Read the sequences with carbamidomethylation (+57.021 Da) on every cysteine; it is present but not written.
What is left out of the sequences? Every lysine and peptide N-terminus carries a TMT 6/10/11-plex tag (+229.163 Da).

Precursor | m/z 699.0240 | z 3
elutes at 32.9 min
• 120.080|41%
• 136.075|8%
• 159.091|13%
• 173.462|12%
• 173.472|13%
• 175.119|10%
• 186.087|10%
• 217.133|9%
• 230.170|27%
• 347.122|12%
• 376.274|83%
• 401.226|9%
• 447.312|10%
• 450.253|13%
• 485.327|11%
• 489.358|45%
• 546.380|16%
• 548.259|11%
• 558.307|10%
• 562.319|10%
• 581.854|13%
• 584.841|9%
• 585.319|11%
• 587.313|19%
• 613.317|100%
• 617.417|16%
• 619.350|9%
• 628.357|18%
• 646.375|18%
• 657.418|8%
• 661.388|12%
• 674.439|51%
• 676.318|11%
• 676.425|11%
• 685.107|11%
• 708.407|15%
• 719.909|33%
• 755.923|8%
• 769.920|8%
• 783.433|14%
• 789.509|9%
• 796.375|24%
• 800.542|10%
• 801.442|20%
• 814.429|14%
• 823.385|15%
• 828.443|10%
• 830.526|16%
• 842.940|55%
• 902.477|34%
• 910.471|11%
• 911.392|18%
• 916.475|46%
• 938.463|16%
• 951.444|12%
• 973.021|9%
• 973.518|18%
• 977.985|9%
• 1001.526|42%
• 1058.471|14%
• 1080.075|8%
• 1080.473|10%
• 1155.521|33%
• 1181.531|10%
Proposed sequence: GNWLTLTEQFQNCVR
Certainty: 0.99
Chemical formula: C89[13C]4H144N25[15N]O27S; Theoretical neutral mass: 2094.0519 Da; Mass error: -0.8 ppm; Cleavages seen: 8 of 14; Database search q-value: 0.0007; Organism: Chaetomium thermophilum
Labelled peaks:
imm F: 120.08
imm W: 159.09
y1: 175.12
intact tag: 230.17
y4: 548.26
b3: 587.31
y5: 676.32
b5-H2O: 783.43
b5: 801.44
y6: 823.39
y7: 951.44
y9: 1181.53
Likely also present: YGYPPMPFDGCLFGSR (3+), giving b2 450.25, b3 613.32, y7 796.38, b6 938.46, y9 1058.47, y10 1155.52

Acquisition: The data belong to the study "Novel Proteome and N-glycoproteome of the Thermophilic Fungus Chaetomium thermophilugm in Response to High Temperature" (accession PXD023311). Organism(s): Thermochaetoides thermophila. Recorded for this sample: strain: CGMCC 3.17990; material: mycelium; medium: CCM medium; time: 3 days growth; temperature: 30, 50 and 55 °C mixed in one TMT set; fraction: 5. The digestion used trypsin. MS/MS on Q Exactive Plus, fragmentation by HCD.